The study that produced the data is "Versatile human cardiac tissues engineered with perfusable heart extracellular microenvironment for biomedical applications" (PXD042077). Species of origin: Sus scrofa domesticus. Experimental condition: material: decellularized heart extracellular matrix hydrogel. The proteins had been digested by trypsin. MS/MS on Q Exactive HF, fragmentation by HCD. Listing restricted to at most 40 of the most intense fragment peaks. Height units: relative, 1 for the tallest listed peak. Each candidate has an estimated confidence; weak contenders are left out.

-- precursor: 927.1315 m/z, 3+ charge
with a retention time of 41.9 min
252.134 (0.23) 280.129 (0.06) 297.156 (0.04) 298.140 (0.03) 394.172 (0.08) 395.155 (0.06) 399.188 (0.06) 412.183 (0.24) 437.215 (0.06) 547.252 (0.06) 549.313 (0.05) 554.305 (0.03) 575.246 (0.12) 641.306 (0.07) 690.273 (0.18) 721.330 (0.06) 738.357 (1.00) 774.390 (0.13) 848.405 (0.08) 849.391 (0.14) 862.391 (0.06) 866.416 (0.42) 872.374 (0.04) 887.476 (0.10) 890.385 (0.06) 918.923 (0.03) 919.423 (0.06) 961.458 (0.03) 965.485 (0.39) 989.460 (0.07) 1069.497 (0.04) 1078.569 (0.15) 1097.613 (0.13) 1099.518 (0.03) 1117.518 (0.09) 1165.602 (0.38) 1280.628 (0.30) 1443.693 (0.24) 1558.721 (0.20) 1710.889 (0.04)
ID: DSITISWHEPLSDGGSPILGYHIER - low, 60%
Observed mass: 2778.373 Da
Matched peaks: 298.140 -> b3-H2O; 399.188 -> b4-H2O; 549.313 -> y9++; 554.305 -> y4; 774.390 -> y6; 887.476 -> y7; 1069.497 -> b9; 1097.613 -> y9; 1710.889 -> y16